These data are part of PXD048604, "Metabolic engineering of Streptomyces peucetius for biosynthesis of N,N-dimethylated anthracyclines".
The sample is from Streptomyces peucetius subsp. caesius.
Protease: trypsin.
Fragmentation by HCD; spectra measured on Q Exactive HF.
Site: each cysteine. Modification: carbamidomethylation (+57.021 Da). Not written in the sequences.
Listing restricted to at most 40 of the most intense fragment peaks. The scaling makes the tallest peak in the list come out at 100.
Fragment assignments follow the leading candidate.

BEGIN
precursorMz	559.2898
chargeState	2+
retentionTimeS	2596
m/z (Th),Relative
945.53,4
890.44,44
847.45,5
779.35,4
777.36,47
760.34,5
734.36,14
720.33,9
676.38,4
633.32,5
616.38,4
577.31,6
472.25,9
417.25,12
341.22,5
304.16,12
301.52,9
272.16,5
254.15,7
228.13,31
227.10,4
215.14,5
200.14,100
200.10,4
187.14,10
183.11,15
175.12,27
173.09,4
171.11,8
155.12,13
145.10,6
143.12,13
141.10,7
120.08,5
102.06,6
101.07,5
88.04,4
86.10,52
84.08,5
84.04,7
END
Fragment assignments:
ion	m/z
y_1+ +R	175.12
y_2+ +E	304.16
y_3+ +L	417.25
y_6+ +GMD	720.33
y_7+ +G	777.36
y_8+ +I	890.44
b_2+ +NI	228.13
b_3+ +I	341.22
y_7-NH3+	760.34
a_2+	200.14
internal IG-CO	143.12
internal IG	171.11
imm E-H2O	84.04
imm L/I	86.10
imm D	88.04
imm E	102.06
Shortlist:
* NIIGGMDLER	99%
Mods: none | Formula: C46H80N14O16S | Mass error: +4.7 ppm | Intensity explained: 71% | Bonds covered: 6 of 9 | Taxon: Streptomyces peucetius | Observed mass: 1116.565 Da | Residues the ladder does not order: N1-I2, G5-D7